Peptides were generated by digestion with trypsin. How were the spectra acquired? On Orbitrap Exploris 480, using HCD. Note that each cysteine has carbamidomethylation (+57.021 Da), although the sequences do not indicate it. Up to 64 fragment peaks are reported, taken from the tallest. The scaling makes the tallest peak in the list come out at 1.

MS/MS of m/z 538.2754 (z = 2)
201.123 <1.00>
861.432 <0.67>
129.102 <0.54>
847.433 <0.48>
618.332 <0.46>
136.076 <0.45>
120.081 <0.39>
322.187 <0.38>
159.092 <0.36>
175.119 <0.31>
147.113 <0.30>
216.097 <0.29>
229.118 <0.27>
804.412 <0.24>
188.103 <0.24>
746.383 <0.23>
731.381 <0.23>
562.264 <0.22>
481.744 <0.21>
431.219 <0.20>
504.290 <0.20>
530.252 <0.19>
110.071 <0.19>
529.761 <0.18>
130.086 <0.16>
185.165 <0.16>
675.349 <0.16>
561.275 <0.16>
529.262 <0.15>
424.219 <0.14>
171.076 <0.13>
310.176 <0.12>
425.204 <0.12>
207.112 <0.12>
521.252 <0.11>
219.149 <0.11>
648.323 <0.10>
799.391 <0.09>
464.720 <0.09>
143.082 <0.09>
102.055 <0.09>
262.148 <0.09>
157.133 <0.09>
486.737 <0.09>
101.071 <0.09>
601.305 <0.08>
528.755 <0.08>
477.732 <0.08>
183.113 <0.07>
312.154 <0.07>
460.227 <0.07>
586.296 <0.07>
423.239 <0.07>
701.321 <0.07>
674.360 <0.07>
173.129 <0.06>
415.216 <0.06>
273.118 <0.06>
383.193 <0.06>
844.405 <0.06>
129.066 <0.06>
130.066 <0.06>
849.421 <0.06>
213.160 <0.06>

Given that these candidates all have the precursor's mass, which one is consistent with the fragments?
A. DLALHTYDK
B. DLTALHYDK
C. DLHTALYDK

B, DLTALHYDK. Matched b and y ions by option: 5 for A, 8 for B and 5 for C.

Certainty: 99%
Fragment matches:
110.07 imm. H
129.10 y1-H2O
130.09 y1-NH3
136.08 imm. Y
147.11 y1
201.12 a2
229.12 b2
273.12 y4-NH3 2+
312.15 b3-H2O
322.19 ALH internal
383.19 b4-H2O
415.22 y7-H2O 2+
423.24 TALH internal
424.22 y7 2+
425.20 y3
529.76 p-NH3 2+
562.26 y4
675.35 y5
746.38 y6
847.43 y7